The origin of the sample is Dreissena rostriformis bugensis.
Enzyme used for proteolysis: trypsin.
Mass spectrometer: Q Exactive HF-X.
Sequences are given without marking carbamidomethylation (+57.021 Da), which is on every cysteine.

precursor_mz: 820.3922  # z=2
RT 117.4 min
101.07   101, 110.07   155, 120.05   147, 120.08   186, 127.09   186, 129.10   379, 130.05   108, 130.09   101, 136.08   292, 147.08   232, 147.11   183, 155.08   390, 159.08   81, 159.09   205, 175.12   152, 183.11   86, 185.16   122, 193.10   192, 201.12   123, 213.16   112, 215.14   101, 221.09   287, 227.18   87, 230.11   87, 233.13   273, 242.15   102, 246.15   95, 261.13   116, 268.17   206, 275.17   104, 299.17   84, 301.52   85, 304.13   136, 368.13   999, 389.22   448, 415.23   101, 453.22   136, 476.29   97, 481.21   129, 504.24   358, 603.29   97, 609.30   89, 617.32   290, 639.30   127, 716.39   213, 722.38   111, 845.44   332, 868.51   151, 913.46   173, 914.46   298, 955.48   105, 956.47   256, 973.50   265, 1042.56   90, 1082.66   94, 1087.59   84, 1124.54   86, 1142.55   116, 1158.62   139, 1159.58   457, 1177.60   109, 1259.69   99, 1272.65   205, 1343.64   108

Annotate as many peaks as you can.
368.13 → b3
1159.58 → y10
389.22 → y4
129.10 → y1-18
504.24 → y5
845.44 → y8
136.08 → imm Y
617.32 → y6
221.09 → b2
233.13 → internal M[+15.9949]I-28
973.50 → y9
956.47 → y9-17
716.39 → y7
159.09 → imm W
1272.65 → y11
193.10 → a2
147.11 → y1
304.13 → b3-64
481.21 → b4
201.12 → y2-17
185.16 → internal VI-28
261.13 → internal M[+15.9949]I
1142.55 → y10-17
213.16 → internal VI
955.48 → y9-18
275.17 → y3
101.07 → imm Q
130.09 → y1-17
603.29 → b5-64

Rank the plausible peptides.
GYM[+15.9949]IWQEVIDNGAK
Est. probability: 0.99

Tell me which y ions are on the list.
y1, y3, y4, y5, y6, y7, y8, y9, y10 and y11.